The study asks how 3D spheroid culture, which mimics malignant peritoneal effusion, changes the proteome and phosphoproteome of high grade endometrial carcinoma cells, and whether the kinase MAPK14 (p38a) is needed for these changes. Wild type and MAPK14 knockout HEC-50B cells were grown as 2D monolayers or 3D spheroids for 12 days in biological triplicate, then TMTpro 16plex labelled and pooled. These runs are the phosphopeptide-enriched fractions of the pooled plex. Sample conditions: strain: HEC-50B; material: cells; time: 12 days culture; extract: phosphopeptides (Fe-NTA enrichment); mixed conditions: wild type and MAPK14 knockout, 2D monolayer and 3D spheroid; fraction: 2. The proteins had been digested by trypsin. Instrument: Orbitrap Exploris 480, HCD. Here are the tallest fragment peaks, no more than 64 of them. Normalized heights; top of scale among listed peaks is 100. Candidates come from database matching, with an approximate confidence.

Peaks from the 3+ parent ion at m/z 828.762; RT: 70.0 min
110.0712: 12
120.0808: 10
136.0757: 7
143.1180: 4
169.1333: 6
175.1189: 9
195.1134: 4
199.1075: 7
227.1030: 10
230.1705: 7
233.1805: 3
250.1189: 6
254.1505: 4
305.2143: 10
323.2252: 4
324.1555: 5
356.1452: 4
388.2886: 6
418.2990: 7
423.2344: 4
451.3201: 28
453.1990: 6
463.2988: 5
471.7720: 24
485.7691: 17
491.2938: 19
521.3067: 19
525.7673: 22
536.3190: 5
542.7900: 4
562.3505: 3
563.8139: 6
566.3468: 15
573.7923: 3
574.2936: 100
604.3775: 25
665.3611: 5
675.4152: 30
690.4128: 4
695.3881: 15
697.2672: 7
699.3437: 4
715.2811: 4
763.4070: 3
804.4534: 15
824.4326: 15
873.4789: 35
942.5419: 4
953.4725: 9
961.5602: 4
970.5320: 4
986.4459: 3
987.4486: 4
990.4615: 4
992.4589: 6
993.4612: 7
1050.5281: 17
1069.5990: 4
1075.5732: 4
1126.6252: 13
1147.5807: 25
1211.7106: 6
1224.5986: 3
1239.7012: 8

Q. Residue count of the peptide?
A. Number of residues: 16.

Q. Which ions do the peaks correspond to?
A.
  451.3201 y1
  566.3468 y2
  695.3881 y3
  824.4326 y4
  953.4725 y5
  1050.5281 y6
  525.7673 y6(2+)
  1147.5807 y7
  574.2936 y7(2+)
  491.2938 b1
  604.3775 b2
  675.4152 b3
  804.4534 b4
  1224.5986 b8
  873.4789 b5-H3PO4
  970.5320 b6-H3PO4
  1069.5990 b7-H3PO4
  1126.6252 b8-H3PO4
  1239.7012 b9-H3PO4
  463.2988 a1
  195.1134 int(PP)
  199.1075 int(PE-CO)
  227.1030 int(PE)
  254.1505 int(PVG)
  324.1555 int(PPE)
  356.1452 int(PEE)
  453.1990 int(PPEE)
  697.2672 int(PPEEED)
  305.2143 whole tag

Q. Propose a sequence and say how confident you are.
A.
1. (+304.21)-WLAES(+79.97)PVGLPPEEEDK(+304.21): strong

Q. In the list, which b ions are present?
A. b1, b2, b3, b4 and b8.

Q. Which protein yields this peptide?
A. Microtubule-associated protein 1A (MAP1A, P78559), residues 1772 to 1787.